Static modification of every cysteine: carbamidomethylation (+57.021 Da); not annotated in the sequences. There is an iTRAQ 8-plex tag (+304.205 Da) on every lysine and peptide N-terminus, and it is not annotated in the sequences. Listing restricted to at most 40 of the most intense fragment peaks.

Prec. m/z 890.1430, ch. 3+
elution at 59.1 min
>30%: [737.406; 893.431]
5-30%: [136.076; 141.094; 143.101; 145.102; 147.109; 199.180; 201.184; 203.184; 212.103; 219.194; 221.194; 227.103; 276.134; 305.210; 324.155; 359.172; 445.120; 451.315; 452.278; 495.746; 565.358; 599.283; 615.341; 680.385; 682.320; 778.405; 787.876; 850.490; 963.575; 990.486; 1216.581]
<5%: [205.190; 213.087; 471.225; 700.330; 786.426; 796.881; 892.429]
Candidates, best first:
  FYYDPPEFQTIIIGDNK (99%)
Formula: C112[13C]14H186N26[15N]2O35 | Explained intensity: 68% | Backbone bonds with an ion: 12 of 16
Assigned peaks:
b(4) 893.43
y(4) 737.41
y(5) 850.49
y(2) 565.36
b(1) 452.28
int(PPE) 324.16
y(1) 451.32
b(3) 778.41
y(6) 963.58
b(2) 615.34
int(PPEFQ) 599.28
b(7) 1216.58
immonium Y 136.08
y(3) 680.39
b(5) 990.49
int(FQ) 276.13
whole tag 305.21
int(PE) 227.10
int(PPEF) 471.23
int(PPEFQT) 700.33
int(DP) 213.09

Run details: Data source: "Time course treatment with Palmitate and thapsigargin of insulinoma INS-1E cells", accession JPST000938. Sample species: Rattus rattus. Conditions of this sample: material: INS-1E insulinoma cells; strain: INS-1E. Peptides were generated by digestion with trypsin. Recorded with HCD fragmentation (instrument: LTQ Orbitrap Velos).